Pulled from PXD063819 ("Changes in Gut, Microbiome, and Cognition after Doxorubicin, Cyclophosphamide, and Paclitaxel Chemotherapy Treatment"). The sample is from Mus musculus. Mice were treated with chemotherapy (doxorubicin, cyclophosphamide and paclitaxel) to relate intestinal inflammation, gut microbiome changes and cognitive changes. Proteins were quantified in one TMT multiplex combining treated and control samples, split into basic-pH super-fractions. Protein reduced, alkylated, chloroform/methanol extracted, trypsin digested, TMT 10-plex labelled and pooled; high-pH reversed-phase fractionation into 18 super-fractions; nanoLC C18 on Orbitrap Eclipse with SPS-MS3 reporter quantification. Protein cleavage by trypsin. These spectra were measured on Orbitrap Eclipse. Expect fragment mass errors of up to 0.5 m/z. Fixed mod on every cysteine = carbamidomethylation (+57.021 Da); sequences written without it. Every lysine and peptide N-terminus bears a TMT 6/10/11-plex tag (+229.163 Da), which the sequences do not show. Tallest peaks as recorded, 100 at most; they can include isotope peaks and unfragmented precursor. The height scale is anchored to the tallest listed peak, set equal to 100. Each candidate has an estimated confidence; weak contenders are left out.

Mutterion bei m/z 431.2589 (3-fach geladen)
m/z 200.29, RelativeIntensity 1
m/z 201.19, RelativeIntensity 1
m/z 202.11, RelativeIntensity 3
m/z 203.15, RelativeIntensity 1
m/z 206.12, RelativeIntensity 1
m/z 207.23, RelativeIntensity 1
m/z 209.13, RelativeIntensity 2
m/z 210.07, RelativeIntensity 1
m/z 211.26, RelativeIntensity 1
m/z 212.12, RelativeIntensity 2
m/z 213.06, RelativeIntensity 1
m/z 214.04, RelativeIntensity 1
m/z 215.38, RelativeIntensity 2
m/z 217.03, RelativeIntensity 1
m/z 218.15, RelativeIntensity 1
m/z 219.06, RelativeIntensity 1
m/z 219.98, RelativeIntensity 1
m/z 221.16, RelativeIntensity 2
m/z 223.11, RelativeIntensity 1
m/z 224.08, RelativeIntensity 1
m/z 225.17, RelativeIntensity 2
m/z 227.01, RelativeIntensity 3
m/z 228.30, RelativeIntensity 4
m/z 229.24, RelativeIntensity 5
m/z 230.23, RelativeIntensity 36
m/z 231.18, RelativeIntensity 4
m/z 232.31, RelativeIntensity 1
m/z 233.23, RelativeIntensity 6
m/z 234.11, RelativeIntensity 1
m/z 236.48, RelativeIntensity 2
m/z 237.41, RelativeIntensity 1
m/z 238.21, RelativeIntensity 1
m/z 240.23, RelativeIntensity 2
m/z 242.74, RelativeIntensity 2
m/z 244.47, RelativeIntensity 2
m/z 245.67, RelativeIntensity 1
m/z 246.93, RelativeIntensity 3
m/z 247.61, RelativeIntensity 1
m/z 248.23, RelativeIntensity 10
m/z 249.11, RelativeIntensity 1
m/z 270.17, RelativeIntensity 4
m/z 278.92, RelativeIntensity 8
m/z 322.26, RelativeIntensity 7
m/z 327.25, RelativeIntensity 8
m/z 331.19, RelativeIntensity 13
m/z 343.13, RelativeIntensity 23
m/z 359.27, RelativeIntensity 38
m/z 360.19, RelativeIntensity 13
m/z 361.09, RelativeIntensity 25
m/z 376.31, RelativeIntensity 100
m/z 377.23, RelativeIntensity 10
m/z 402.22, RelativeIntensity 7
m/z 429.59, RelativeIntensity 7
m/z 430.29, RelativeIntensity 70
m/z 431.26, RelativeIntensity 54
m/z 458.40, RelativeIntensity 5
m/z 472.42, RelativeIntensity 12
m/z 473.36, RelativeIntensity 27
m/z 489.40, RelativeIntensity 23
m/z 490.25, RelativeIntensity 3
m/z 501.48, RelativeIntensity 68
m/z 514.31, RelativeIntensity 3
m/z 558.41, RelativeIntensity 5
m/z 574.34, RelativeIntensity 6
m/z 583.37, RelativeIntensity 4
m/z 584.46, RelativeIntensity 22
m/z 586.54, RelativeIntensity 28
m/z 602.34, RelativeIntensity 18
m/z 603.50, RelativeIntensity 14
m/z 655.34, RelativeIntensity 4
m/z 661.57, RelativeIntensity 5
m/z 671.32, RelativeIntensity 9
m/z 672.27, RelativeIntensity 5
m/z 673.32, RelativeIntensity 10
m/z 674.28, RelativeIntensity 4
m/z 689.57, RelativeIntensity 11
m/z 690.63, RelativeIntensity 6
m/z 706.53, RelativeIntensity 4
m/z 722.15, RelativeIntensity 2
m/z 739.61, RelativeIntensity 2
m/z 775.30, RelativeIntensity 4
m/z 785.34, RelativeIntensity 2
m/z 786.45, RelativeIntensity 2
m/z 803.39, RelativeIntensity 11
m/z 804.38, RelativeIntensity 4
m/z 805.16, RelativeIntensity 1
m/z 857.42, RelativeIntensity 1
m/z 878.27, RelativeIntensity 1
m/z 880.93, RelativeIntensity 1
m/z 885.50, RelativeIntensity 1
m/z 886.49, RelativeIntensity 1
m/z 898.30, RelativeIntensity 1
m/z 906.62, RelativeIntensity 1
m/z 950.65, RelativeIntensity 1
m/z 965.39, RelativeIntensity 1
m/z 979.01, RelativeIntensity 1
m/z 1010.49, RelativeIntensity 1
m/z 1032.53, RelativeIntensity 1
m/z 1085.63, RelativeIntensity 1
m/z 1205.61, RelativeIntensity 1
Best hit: EAATSNLK
Est. probability: 0.99
PTMs: only the fixed ones
Monoisotopic mass: 1290.7549 Da
Bonds covered: 5 of 7
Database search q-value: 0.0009
Source protein: Serine/threonine-protein phosphatase 2A 65 kDa regulatory subunit A alpha isoform (Ppp2r1a, Q76MZ3)
Location: 460-467
Stretches of unproven order: S5-N6
Ions assigned: 331.19 a1, 359.27 b1, 360.19 b1 isotope, 376.31 y1, 377.23 y1 isotope, 458.40 y7-H2O++, 472.42 y2-NH3, 473.36 a3, 489.40 y2, 490.25 y2 isotope, 501.48 b3, 602.34 b4, 671.32 b5-H2O, 785.34 b6-H2O, 803.39 b6, 804.38 b6 isotope